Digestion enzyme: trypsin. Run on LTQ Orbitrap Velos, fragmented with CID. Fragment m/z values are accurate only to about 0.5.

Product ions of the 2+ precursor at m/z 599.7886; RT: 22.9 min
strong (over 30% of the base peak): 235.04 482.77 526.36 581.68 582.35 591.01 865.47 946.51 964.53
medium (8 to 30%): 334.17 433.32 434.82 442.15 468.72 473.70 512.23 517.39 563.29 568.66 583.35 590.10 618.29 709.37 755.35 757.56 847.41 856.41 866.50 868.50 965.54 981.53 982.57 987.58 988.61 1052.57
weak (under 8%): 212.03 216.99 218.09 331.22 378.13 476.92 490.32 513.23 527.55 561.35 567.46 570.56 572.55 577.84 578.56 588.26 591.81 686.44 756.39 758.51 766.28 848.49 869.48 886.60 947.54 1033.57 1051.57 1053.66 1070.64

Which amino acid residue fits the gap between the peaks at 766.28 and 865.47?
A residue mass of 99.07, that of valine (V), matches the observed gap of 99.19.

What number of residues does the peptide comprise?
13 residues in total.

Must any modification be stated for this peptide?
No, nothing to report.

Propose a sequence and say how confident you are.
1. EGGHTVGAGVVSE, probability 99%

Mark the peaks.
218.09 [y2-NH3]; 235.04 [y2]; 334.17 [y3]; 433.32 [y4]; 482.77 [b11 2+]; 490.32 [y5]; 526.36 [b12 2+ or y12-H2O 2+]; 561.35 [y6]; 563.29 [b6-H2O]; 591.01 [precursor-H2O 2+]; 618.29 [y7]; 709.37 [b8]; 766.28 [b9]; 847.41 [b10-H2O]; 848.49 [b10-H2O M+1]; 865.47 [b10]; 866.50 [b10 M+1]; 946.51 [b11-H2O]; 964.53 [b11]; 965.54 [b11 M+1]; 1033.57 [b12-H2O]